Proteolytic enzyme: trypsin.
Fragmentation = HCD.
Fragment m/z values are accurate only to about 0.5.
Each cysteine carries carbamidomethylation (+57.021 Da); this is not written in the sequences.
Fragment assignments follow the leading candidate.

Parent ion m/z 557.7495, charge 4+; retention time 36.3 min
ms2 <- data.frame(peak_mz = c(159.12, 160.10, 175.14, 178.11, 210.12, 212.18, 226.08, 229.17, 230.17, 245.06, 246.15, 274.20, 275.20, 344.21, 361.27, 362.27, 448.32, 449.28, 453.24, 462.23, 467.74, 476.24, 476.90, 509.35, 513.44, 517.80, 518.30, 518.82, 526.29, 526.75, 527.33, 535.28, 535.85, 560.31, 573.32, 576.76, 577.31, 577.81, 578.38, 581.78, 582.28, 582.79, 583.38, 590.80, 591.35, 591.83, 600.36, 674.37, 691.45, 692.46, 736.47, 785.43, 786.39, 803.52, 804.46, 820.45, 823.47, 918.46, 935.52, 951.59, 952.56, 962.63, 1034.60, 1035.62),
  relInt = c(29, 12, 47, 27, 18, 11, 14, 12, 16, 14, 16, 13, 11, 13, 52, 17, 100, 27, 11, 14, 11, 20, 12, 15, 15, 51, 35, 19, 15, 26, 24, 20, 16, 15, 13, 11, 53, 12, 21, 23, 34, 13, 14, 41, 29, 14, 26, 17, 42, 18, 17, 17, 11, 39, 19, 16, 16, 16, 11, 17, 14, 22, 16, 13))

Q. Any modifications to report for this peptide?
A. Negative.

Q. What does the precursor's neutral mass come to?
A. 2226.969 Da, from (m/z − 1.00728) × 4.

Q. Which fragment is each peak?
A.
y1	175.14
y2	361.27
y3	448.32
y4	577.31
y5	691.45
y6	820.45
y7	935.52
b4	462.23
b6	736.47
b7	823.47
b8	951.59
b8++	476.24
b9++	526.75
b10++	590.80
y2-NH3	344.21
y4-NH3	560.31
y5-NH3	674.37
y7-NH3	918.46
b9-H2O++	517.80
b10-H2O++	581.78
Imm-W	159.12
y2 M+1	362.27
y3 M+1	449.28
y5 M+1	692.46

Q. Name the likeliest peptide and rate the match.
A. FGQEHHSQTQLDENESWR
Estimated confidence: 99%

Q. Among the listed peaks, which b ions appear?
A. b4, b6, b7, b8, b9 and b10.

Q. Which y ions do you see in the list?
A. y1, y2, y3, y4, y5, y6 and y7.

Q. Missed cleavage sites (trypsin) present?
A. No missed sites.